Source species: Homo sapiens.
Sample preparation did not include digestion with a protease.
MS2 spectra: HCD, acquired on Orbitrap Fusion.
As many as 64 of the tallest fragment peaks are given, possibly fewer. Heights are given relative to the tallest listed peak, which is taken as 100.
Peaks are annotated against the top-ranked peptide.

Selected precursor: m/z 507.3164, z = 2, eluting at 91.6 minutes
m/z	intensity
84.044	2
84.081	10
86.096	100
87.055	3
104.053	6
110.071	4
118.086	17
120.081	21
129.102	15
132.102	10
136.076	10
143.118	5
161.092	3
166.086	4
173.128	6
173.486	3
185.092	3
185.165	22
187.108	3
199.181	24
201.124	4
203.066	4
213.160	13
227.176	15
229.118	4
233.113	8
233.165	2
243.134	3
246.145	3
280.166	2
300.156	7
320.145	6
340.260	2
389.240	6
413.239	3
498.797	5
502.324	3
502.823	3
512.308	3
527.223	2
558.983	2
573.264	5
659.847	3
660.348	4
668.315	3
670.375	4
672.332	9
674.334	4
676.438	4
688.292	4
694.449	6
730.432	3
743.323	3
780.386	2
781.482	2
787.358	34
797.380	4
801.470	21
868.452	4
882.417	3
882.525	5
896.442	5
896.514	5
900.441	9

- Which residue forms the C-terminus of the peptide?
  That is leucine or isoleucine (L/I).

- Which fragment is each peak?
  imm. E-H2O 84.044; imm. K-NH3 84.081; imm. L/I 86.096; y(1) 132.102; a(2) 185.165; b(2) 213.160; y(2)-H2O 243.134; internal ADL 300.156; y(3) 389.240; internal ADLL 413.239; parent-NH3++ 498.797; y(4) 502.324; b(5) 512.308; y(6) 730.432; y(7) 801.470; b(8) 882.525

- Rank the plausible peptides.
  LVADLLKEL
Match confidence: confident